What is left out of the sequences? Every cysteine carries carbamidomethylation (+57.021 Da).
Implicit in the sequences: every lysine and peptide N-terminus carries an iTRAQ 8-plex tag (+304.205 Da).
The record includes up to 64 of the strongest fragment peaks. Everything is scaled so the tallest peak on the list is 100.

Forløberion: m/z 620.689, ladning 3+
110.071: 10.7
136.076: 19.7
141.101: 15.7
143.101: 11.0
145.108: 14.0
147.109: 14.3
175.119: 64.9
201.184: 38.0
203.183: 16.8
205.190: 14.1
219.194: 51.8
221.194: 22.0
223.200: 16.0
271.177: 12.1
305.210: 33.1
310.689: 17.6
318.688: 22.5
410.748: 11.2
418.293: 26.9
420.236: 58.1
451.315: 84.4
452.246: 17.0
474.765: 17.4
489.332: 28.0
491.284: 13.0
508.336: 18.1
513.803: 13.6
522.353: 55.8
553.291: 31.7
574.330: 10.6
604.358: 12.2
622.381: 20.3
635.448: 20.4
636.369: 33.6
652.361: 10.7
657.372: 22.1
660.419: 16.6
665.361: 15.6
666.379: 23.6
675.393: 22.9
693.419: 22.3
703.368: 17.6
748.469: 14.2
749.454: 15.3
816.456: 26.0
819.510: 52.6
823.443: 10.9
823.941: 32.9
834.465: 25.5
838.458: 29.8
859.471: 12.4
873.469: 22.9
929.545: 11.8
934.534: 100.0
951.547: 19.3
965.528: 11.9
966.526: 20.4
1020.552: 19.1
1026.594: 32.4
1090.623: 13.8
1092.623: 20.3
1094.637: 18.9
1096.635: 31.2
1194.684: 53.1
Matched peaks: y1 +R at 175.119; y5 at 574.330; y6 +E at 703.368; y7 +L at 816.456; y8 +L at 929.545; y9 +P at 1026.594; y9 2+ at 513.803; y11 +PA at 1194.684; b1 +M(+15.99) at 452.246; b2 +T at 553.291; b3 +I at 666.379; b5 +PA at 834.465; tag ion at 305.210
Suggested sequence: M(+15.99)TIPAPLLEQLASR, probability 99%
Mods: oxidation on M1
Calculated mass: 1859.0493 Da
Explained intensity: 22%
Bonds covered: 9 of 13
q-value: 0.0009
Organism: Phaeodactylum tricornutum
Measured neutral mass: 1859.045 Da

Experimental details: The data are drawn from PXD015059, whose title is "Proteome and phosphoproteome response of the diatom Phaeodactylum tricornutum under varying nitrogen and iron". The sample originates from Phaeodactylum tricornutum. The sample: material: cells. Proteins were proteolysed with trypsin. The mass spectrometer was LTQ Orbitrap Velos.